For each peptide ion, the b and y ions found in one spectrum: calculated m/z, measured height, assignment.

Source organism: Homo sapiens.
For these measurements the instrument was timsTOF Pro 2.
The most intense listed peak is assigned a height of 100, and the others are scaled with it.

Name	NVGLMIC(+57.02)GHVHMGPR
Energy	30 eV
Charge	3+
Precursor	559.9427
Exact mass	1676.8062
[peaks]
pk 272.172 39 = y2
pk 329.193 32 = y3
pk 417.214 48 = y7++
pk 460.234 5 = y4
pk 525.740 15 = y9++
pk 582.282 93 = y10++
pk 597.293 49 = y5
pk 647.802 73 = y11++
pk 675.317 17 = b12++
pk 696.361 52 = y6
pk 703.828 68 = b13++
pk 704.344 51 = y12++
pk 732.855 65 = y13++
pk 782.389 100 = y14++
pk 833.420 24 = y7
pk 890.441 34 = y8
pk 982.460 27 = b9
pk 1050.472 70 = y9
pk 1163.556 31 = y10
pk 1294.597 22 = y11

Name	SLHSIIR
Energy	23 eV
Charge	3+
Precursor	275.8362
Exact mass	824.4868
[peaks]
pk 288.203 51 = y2
pk 313.193 42 = y5++
pk 338.182 39 = b3
pk 369.735 33 = y6++
pk 401.287 21 = y3
pk 425.214 21 = b4
pk 488.319 100 = y4
pk 625.378 25 = y5

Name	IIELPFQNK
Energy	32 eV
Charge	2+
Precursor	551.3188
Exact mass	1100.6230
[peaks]
pk 227.175 27 = b2
pk 356.218 21 = b3
pk 389.214 28 = y3
pk 469.302 18 = b4
pk 536.283 11 = y4
pk 633.336 100 = y5
pk 746.420 24 = y6
pk 875.462 63 = y7
pk 988.546 17 = y8

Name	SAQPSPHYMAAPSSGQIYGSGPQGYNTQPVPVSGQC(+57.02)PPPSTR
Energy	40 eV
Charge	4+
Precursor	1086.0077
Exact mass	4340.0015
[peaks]
pk 327.682 54 = y6++
pk 407.697 37 = y7++
pk 460.251 32 = y4
pk 543.753 35 = y10++
pk 557.304 43 = y5
pk 571.258 68 = b11++
pk 641.814 98 = y12++
pk 654.357 100 = y6
pk 706.817 46 = b14++
pk 739.875 46 = y14++
pk 799.357 46 = b16++
pk 803.904 39 = y15++
pk 814.388 24 = y7
pk 855.899 35 = b17++
pk 868.395 38 = b8
pk 937.431 41 = b18++
pk 942.446 43 = y8
pk 999.435 29 = b9
pk 999.468 18 = y9
pk 1009.457 35 = b20++
pk 1037.968 42 = b21++
pk 1086.494 52 = b22++
pk 1086.500 15 = y10
pk 1134.047 21 = y21++
pk 1141.510 21 = b11
pk 1162.558 45 = y22++
pk 1185.568 4 = y11
pk 1206.074 12 = y23++
pk 1234.585 12 = y24++
pk 1282.621 23 = y12
pk 1316.116 26 = y25++
pk 1317.588 36 = b26++
pk 1368.111 44 = b27++
pk 1372.658 23 = y26++
pk 1432.141 31 = b28++
pk 1469.648 11 = b15
pk 1478.742 9 = y14
pk 1530.201 33 = b30++

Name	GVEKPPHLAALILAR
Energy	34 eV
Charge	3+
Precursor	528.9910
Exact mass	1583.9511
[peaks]
pk 286.140 24 = b3
pk 359.240 3 = y3
pk 373.203 29 = b7++
pk 414.235 20 = b4
pk 465.264 46 = b9++
pk 472.324 18 = y4
pk 489.316 58 = y9++
pk 500.782 17 = b10++
pk 511.287 25 = b5
pk 537.843 59 = y10++
pk 585.408 20 = y5
pk 586.369 41 = y11++
pk 608.340 11 = b6
pk 650.417 23 = y12++
pk 656.445 83 = y6
pk 705.927 40 = b14++
pk 714.938 27 = y13++
pk 727.482 100 = y7
pk 745.399 14 = b7
pk 840.567 14 = y8
pk 929.520 26 = b9
pk 977.625 22 = y9
pk 1000.557 16 = b10
pk 1074.678 17 = y10
pk 1171.731 16 = y11

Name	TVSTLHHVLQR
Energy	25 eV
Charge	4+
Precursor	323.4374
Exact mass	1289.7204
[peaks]
pk 303.178 63 = y2
pk 320.177 41 = b6++
pk 326.698 100 = y5++
pk 395.228 68 = y6++
pk 416.262 76 = y3
pk 451.770 61 = y7++
pk 502.287 45 = b5
pk 515.330 49 = y4
pk 545.809 53 = y9++
pk 652.389 77 = y5
pk 789.448 61 = y6
pk 902.532 54 = y7

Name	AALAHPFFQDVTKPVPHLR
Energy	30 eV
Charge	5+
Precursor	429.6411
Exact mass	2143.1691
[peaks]
pk 288.203 48 = y2
pk 423.769 65 = y7++
pk 522.315 81 = y4
pk 621.383 77 = y5
pk 718.436 100 = y6
pk 846.531 34 = y7
pk 947.578 28 = y8
pk 1046.647 7 = y9
pk 1161.674 28 = y10

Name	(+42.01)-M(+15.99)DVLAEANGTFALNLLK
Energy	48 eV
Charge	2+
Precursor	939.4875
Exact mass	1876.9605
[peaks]
pk 260.197 72 = y2
pk 305.080 65 = b2
pk 373.281 45 = y3
pk 404.149 75 = b3
pk 487.324 62 = y4
pk 517.233 44 = b4
pk 588.270 53 = b5
pk 600.408 82 = y5
pk 671.445 100 = y6
pk 717.312 19 = b6
pk 788.349 31 = b7
pk 818.513 52 = y7
pk 919.561 38 = y8
pk 959.414 35 = b9
pk 976.583 84 = y9
pk 1060.462 14 = b10
pk 1090.625 50 = y10
pk 1161.663 19 = y11
pk 1290.705 32 = y12
pk 1361.742 78 = y13
pk 1474.826 39 = y14

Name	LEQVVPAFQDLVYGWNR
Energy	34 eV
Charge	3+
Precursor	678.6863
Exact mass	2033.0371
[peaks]
pk 243.134 42 = b2
pk 371.193 36 = b3
pk 470.261 51 = b4
pk 475.241 49 = y3
pk 532.263 49 = y4
pk 569.329 100 = b5
pk 695.326 72 = y5
pk 733.365 41 = y12++
pk 737.419 26 = b7
pk 794.394 35 = y6
pk 884.488 33 = b8
pk 907.478 17 = y7
pk 960.984 45 = y16++
pk 1012.546 33 = b9
pk 1022.505 27 = y8
pk 1127.573 51 = b10
pk 1150.564 12 = y9